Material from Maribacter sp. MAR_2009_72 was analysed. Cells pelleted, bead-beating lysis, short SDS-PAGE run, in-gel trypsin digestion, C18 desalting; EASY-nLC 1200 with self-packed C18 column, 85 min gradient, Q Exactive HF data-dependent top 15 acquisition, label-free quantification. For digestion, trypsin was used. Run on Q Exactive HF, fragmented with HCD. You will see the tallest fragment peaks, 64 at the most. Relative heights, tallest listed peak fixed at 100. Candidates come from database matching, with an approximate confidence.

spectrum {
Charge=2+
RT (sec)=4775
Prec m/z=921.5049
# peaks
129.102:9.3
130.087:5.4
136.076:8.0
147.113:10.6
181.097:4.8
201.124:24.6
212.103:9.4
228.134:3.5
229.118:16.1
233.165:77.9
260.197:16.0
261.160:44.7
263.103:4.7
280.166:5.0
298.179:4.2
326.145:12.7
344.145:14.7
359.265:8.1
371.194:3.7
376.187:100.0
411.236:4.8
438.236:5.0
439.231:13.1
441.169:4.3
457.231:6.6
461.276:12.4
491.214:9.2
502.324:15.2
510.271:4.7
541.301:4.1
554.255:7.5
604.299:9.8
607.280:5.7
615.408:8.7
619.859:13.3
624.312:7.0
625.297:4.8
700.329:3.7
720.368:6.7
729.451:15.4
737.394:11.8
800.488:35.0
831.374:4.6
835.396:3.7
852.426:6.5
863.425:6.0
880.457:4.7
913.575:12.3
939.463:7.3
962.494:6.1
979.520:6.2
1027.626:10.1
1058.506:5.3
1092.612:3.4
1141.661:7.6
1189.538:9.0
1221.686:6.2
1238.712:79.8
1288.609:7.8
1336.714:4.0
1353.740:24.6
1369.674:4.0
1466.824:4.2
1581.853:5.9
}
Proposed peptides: {"FLDIDPNNIANIE(+14.02)VLK": "good"}
Modified residues: methylation on E13 | Chemical formula: C84H136N20O26 | Calculated mass: 1840.9935 Da | Error: +1.0 ppm | Intensity explained: 77% | Bonds covered: 13 of 15 | Observed mass: 1840.995 Da
Ion assignments:
b3: 376.19
y11: 1238.71
a2: 233.17
b2: 261.16
y7: 800.49
y12: 1353.74
internal LD-CO: 201.12
internal LD: 229.12
y2: 260.20
y6: 729.45
y4: 502.32
internal DID: 344.15
y11++: 619.86
internal PNNI: 439.23
internal PNN: 326.15
y8: 913.58
y1: 147.11
b5: 604.30
internal PN: 212.10
y1-H2O: 129.10
y5: 615.41
y3: 359.27
y10: 1141.66
internal PNNIAN: 624.31
internal LDID: 457.23
y11-NH3: 1221.69
y14: 1581.85
y1-NH3: 130.09
internal PNNIA: 510.27
y13: 1466.82
y12-NH3: 1336.71
internal NIE(+14.02): 371.19
internal NI: 228.13